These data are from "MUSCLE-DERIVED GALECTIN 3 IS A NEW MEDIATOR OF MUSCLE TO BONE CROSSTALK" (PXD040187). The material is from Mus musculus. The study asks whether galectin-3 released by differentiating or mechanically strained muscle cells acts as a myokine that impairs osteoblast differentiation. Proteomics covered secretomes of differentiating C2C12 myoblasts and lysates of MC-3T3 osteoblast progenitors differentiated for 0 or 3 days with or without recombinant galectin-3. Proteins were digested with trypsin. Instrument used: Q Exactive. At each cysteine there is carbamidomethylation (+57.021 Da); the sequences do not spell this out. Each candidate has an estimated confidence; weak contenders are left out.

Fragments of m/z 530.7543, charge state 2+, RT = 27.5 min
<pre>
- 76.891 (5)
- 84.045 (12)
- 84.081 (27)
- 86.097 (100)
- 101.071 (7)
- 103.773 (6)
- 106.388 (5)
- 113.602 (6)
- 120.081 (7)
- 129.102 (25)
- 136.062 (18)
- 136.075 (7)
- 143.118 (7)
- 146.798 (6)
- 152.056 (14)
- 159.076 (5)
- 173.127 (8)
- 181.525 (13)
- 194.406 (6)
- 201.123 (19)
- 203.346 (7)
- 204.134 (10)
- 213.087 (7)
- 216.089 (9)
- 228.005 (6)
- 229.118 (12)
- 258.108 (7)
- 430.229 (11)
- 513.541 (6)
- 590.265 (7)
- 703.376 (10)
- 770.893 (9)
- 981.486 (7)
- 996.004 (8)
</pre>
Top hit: IDIECPEGK (0.80)
Fragment ions: 204.134 [y2]; 430.229 [y4]; 590.265 [y5]; 229.118 [b2]; 129.102 [y1-H2O]; 201.123 [a2]; 84.045 [immonium E-H2O]; 84.081 [immonium K-NH3]; 86.097 [immonium L/I]